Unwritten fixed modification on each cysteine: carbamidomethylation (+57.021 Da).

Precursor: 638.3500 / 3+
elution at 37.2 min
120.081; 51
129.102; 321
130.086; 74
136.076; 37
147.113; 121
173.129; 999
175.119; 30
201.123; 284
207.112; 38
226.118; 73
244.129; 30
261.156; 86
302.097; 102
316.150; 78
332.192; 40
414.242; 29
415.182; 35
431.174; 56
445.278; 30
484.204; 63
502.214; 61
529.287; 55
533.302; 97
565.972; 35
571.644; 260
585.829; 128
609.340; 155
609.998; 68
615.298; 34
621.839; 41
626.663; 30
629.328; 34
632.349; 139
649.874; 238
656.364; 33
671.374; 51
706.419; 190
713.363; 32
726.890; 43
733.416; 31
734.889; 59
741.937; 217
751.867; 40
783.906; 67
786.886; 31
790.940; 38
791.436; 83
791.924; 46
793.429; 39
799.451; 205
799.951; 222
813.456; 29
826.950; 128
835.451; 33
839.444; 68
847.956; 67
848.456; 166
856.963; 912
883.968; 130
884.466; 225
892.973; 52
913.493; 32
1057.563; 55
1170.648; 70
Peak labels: 129.102 = y1-18; 130.086 = y1-17; 147.113 = y1; 173.129 = a2; 201.123 = b2; 244.129 = y2-17; 261.156 = y2; 302.097 = internal DDA; 316.150 = b3; 332.192 = y3; 414.242 = y7^2; 415.182 = internal LDDA; 431.174 = b4; 445.278 = y4; 484.204 = b5-18; 502.214 = b5; 529.287 = y9^2; 533.302 = y14^3; 571.644 = y15^3; 585.829 = y10^2; 609.340 = y16^3; 615.298 = b6; 621.839 = b11^2; 632.349 = precursor-18^3; 649.874 = y11^2; 671.374 = y6; 706.419 = y12^2; 733.416 = y13-17^2; 734.889 = b13^2; 741.937 = y13^2; 790.940 = y14-17^2; 791.436 = b14^2; 799.451 = y14^2; 799.951 = y14^2 M+1; 826.950 = b15^2; 839.444 = b8-17; 847.956 = y15-18^2; 848.456 = y15-17^2; 856.963 = y15^2; 883.968 = b16^2; 884.466 = b16^2 M+1; 1057.563 = y9; 1170.648 = y10
Best match: SLDDALKLTERPELANK 0.99
Mass error: +0.8 ppm
Cleavages seen: 14 of 16
Neutral mass: 1912.028 Da
Order not fixed by the main ion series: T9-E10, P12-E13

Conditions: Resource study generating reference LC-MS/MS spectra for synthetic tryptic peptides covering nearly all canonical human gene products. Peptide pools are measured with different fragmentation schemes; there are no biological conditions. Sample conditions: run type: standard. Peptide fragmentation: HCD. Source: synthetic peptides.